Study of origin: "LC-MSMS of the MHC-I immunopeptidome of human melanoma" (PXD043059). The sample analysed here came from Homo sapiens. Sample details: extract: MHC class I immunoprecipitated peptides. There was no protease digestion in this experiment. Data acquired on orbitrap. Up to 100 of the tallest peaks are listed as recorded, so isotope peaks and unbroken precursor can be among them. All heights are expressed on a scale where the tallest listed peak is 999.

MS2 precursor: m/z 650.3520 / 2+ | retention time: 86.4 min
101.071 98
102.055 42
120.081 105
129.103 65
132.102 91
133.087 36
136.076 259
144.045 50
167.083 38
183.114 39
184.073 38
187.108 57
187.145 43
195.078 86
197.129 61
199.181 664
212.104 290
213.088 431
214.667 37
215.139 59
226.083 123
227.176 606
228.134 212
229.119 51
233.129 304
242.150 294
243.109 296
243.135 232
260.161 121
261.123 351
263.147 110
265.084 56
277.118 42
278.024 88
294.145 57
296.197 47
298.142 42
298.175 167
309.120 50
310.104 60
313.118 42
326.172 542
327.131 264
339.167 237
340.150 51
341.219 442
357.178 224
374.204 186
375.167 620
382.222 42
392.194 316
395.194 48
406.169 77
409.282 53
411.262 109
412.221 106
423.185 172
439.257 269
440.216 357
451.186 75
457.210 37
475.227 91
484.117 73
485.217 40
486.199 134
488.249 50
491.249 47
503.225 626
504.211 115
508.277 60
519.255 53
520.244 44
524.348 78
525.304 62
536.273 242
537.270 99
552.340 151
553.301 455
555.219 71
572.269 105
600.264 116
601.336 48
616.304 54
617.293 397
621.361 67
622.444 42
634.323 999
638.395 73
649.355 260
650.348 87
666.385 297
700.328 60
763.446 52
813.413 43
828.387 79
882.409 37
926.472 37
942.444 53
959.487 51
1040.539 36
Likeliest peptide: ILNPDIPYNQL (very high, 99%)
Modifications: none; Molecular formula: C60H94N14O18; Calculated mass: 1298.6871 Da; Share of listed intensity explained: 53%; Protein: Aldehyde dehydrogenase X, mitochondrial (ALDH1B1, P30837); Protein positions: 29-39; Taxon: Homo sapiens
Fragment assignments:
| m/z | ion |
|---|---|
| 132.102 | y1 |
| 260.161 | y2 |
| 374.204 | y3 |
| 634.323 | y5 |
| 959.487 | y8 |
| 227.176 | b2 |
| 341.219 | b3 |
| 553.301 | b5 |
| 666.385 | b6 |
| 1040.539 | b9 |
| 242.150 | y2-H2O |
| 243.135 | y2-NH3 |
| 357.178 | y3-NH3 |
| 519.255 | y4-H2O |
| 520.244 | y4-NH3 |
| 617.293 | y5-NH3 |
| 536.273 | b5-NH3 |
| 199.181 | a2 |
| 525.304 | a5 |
| 326.172 | internal-PDI |
| 327.131 | internal-NPD |
| 375.167 | internal-PYN |
| 440.216 | internal-LNPD |
| 488.249 | internal-IPYN |
| 503.225 | internal-PYNQ |
| 700.328 | internal-PDIPYN |
| 101.071 | imm Q |
| 136.076 | imm Y |